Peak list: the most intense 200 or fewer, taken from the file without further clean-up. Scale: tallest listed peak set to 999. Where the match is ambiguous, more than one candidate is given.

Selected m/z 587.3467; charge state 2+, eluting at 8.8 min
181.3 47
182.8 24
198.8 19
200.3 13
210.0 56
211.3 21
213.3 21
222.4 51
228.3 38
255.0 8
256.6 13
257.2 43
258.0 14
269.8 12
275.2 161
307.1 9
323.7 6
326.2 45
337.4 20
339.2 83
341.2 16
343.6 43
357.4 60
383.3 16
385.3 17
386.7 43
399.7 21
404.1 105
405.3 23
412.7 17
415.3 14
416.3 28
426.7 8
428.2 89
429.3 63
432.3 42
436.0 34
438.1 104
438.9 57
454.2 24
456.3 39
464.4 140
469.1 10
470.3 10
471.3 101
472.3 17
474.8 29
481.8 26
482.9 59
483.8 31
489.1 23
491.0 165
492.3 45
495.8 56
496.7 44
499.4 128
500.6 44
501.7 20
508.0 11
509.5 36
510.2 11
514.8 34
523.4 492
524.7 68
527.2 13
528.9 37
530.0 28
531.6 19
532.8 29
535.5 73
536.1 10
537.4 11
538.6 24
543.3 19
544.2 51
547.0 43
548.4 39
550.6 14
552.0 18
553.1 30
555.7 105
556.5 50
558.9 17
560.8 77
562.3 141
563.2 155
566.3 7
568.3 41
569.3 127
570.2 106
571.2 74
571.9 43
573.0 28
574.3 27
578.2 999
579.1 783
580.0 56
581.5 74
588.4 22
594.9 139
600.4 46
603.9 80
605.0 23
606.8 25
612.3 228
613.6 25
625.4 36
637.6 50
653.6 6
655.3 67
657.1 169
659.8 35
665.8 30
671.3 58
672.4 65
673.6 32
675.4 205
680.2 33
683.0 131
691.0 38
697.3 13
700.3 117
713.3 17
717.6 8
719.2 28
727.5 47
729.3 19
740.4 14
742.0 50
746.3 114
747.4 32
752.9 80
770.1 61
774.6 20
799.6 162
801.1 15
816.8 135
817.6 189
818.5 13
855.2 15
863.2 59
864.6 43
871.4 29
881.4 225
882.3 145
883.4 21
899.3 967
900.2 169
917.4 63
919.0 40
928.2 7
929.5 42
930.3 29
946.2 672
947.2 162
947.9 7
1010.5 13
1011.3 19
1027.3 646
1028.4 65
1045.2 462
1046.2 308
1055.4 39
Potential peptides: {"KVEAALASEKK": "99%"}
PTMs: none | Formula: C51H92N14O17 | Calculated monoisotopic mass: 1172.6765 Da | Precursor error: +2.0 ppm | Share of listed intensity explained: 50% | Bonds covered: 9 of 10 | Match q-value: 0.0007 | Precursor neutral mass: 1172.679 Da | Order not fixed by the main ion series: E3-A4
Fragment matches: 210.0 [b2-H2O] | 275.2 [y2] | 404.1 [y3] | 405.3 [y3 M+1] | 428.2 [b4] | 491.0 [y4] | 523.4 [y10++] | 562.3 [y5] | 578.2 [precursor-H2O++] | 612.3 [b6] | 657.1 [y6-H2O] | 675.4 [y6] | 746.3 [y7] | 747.4 [y7 M+1] | 881.4 [b9-H2O] | 882.3 [b9-H2O M+1] | 899.3 [b9] | 900.2 [b9 M+1] | 946.2 [y9] | 947.2 [y9 M+1] | 1027.3 [b10] | 1045.2 [y10] | 1046.2 [y10 M+1]

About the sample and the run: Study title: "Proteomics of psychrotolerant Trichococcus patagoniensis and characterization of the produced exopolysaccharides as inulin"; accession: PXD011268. The material is from Trichococcus patagoniensis. Sample conditions: strain: DSM 18806T; material: cells; treatment: growth at 30 °C; extract: French press lysate, in-gel tryptic digest; fraction: gel slice d. Proteins were cut into peptides with trypsin. Precursors were fragmented using CID; instrument: LTQ Orbitrap. Fragment tolerance: 0.5 m/z.